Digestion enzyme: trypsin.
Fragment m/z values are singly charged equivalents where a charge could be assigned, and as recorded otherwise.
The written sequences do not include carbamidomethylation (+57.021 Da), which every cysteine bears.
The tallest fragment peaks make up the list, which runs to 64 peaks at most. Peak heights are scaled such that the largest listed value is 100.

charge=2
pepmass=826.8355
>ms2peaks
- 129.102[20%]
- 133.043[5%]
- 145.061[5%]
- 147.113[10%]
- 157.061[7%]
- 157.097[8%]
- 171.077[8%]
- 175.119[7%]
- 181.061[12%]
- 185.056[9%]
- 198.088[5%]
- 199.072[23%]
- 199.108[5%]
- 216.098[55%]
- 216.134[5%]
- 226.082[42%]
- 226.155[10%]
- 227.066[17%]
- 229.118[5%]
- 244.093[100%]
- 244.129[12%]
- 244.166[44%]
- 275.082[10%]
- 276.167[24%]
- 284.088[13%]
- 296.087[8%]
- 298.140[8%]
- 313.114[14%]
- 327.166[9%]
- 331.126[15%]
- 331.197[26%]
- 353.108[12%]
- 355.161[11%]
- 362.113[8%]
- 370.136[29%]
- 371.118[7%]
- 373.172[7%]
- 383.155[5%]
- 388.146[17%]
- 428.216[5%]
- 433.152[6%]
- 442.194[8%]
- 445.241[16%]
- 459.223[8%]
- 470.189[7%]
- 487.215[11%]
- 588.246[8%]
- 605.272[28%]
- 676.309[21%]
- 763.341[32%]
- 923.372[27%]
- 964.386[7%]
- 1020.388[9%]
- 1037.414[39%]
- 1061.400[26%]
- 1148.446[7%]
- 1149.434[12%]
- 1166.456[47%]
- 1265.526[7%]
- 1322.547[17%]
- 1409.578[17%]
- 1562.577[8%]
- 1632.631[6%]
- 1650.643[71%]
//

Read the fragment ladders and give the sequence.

Precursor m/z 826.8355, charge 2+, neutral mass 1651.656 Da.

The y series goes from the C-terminus, and its starting value is water plus a proton (19.018):
y1 147.113: +128.095 = K
y2 244.166: +97.053 = P
y3 331.197: +87.031 = S
y4 445.241: +114.044 = N
y5 605.272: +160.031 = C(+57.02)
y6 676.309: +71.037 = A
y7 763.341: +87.032 = S
y8 923.372: +160.031 = C(+57.02)
y9 1037.414: +114.042 = N
y10 1166.456: +129.042 = E
y11 1265.526: +99.070 = V
y12 1322.547: +57.021 = G
y13 1409.578: +87.031 = S
Mass difference, last y ion to MH+: 243.09 = a gap that fits D + Q, or E + N, or G + W (order open)

For the b series, read from the N-terminus and start from a proton (1.007):
b2 244.093: +243.086 = a gap that fits D + Q, or E + N, or G + W (order open)
b3 331.126: +87.033 = S
b4 388.146: +57.020 = G
b5 487.215: +99.069 = V

Partial sequence: [243.086]SGVENCSACNSPK.

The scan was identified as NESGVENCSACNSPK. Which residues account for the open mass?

243.086 Da is NE, whose residues add up to 243.086.
The peptide's calculated mass is 1651.657 Da.

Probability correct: 0.99
Peak annotations:
129.102  y1-18
133.043  imm C(cam)
145.061  internal-SG
147.113  y1
157.097  internal-GV
216.098  a2
226.082  b2-18
226.155  y2-18
227.066  b2-17
229.118  internal-VE
244.093  b2
244.129  internal-SGV
244.166  y2
275.082  internal-NC
313.114  b3-18
331.126  b3
331.197  y3
362.113  internal-NCS
370.136  b4-18
371.118  b4-17
373.172  y7-18^2
388.146  b4
428.216  y4-17
433.152  internal-NCSA
445.241  y4
459.223  a5
470.189  b5-17
487.215  b5
588.246  y5-17
605.272  y5
676.309  y6
763.341  y7
923.372  y8
1020.388  y9-17
1037.414  y9
1148.446  y10-18
1149.434  y10-17
1166.456  y10
1265.526  y11
1322.547  y12
1409.578  y13